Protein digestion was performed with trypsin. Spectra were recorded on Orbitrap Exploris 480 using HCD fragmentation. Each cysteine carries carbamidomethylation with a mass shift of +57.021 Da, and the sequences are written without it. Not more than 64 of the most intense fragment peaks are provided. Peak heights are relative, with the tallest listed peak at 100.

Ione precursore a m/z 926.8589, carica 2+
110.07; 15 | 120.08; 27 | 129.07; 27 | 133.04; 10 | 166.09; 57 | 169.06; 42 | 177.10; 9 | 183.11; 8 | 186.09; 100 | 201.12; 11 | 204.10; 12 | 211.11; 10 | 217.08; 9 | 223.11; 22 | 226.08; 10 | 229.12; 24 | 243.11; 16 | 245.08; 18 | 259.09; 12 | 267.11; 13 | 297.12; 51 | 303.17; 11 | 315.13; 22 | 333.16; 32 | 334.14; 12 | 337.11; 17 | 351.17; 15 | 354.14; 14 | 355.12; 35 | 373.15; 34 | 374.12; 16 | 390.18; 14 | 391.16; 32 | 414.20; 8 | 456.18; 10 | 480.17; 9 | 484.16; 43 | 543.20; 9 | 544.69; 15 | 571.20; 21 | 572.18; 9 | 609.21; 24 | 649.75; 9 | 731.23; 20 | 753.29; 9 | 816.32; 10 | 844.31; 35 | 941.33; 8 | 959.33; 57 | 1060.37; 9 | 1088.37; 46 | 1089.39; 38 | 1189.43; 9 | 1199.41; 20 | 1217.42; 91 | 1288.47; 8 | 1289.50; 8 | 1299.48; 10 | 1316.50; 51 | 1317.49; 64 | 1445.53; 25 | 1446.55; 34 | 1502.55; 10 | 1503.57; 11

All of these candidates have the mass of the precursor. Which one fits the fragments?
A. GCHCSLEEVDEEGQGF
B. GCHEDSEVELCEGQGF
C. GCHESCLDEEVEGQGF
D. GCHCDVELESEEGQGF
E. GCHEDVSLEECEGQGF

Pick C, GCHESCLDEEVEGQGF. How many b and y ions match? 8 for A, 9 for B, 17 for C, 9 for D and 9 for E.

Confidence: 99%
Marked peaks: int. GQ 186.09; b10 1217.42; y1 166.09; b8 959.33; b11 1316.50; int. EGQ-H2O 297.12; b9 1088.37; b4 484.16; b7 844.31; b3 355.12; y4-NH3 391.16; y3-H2O 333.16; imm F 120.08; b12 1445.53; int. LD 229.12; b10(2+) 609.21; y2 223.11; int. EGQ 315.13; b5 571.20; b10-H2O 1199.41; b6 731.23; int. DE 245.08; b3-H2O 337.11; int. GQG 243.11; int. DEE 374.12; imm H 110.07; y3 351.17; b9(2+) 544.69; int. HES 354.14; y4-H2O 390.18; int. HE 267.11; y3-NH3 334.14; int. EE 259.09; b13 M+1 1503.57; int. LD-CO 201.12; b13 1502.55; imm C(cam) 133.04; b8(2+) 480.17; a10 1189.43; b11-H2O(2+) 649.75; int. ES 217.08; int. VEGQ 414.20; b8-H2O 941.33